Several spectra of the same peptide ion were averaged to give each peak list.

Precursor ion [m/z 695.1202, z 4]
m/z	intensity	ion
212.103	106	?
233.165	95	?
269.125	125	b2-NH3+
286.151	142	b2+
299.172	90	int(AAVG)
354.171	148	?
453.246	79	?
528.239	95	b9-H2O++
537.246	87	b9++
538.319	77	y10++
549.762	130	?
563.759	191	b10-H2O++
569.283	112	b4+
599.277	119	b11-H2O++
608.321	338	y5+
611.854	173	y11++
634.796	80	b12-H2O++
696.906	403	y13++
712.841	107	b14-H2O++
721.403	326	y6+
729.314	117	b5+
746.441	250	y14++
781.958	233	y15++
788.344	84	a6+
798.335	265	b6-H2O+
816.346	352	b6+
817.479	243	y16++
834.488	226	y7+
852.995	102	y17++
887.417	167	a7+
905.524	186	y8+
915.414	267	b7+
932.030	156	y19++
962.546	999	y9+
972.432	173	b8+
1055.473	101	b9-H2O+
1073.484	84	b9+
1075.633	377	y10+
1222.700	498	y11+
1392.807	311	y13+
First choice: ERPWC(cam)SVGTAAAVGIFIGALLSMRKS
How sure: firm, 99%
Next best: none close
Intensity explained: 93% | Backbone bonds with an ion: 18 of 25 | Organism: Escherichia coli | Residues whose order the peaks leave open: E1-R2, P3-W4, G14-I15, S22-S26

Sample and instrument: Organism(s): Escherichia coli. Peptide fragmentation: HCD.